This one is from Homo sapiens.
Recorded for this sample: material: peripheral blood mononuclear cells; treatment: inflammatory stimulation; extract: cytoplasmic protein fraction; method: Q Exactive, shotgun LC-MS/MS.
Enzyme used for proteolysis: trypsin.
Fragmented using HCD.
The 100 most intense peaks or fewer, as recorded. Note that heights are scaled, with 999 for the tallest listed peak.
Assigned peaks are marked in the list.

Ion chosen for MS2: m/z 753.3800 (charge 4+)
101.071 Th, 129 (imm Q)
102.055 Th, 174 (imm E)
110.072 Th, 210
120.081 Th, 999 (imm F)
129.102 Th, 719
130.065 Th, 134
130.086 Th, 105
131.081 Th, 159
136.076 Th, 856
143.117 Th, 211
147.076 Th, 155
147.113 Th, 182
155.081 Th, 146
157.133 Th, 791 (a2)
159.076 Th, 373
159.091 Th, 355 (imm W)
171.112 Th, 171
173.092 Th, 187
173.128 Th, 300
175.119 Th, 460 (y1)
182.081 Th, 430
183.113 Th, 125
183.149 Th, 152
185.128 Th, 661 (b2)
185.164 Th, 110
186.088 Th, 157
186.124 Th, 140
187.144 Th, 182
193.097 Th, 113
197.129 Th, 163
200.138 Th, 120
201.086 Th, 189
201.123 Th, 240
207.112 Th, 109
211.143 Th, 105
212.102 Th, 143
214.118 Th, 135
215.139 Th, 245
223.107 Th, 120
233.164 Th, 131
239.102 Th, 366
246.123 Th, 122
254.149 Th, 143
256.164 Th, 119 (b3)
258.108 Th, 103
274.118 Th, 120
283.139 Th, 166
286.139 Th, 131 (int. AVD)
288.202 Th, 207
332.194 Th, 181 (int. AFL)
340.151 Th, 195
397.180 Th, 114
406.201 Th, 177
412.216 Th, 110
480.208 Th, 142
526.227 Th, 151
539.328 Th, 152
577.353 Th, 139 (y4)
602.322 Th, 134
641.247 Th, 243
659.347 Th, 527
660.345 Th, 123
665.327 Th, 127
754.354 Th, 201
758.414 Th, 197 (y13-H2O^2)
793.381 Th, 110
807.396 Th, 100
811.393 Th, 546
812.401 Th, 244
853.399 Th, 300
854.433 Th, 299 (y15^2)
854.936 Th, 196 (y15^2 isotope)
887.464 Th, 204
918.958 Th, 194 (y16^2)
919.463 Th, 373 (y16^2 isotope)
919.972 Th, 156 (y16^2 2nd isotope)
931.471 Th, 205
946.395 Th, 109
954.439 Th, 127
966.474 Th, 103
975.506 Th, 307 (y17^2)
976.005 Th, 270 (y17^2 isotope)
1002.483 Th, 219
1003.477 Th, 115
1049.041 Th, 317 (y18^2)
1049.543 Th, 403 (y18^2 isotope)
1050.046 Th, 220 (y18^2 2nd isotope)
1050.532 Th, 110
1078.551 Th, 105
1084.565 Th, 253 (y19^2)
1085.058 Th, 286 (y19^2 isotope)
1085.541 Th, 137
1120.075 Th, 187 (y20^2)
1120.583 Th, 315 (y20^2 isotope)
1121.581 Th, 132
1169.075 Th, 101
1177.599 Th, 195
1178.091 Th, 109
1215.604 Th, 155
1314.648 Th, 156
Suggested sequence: ALAESWNAAFLESSAKENQTAVDVFRR
Probability correct: 0.90
Chemical formula: C132H204N38O43; Theoretical neutral mass: 3009.4944 Da; Bond coverage: 10 of 26; Measured neutral mass: 3009.491 Da; Order taken from the database: A1-L2, E4-N7, S13-D23, V24-R26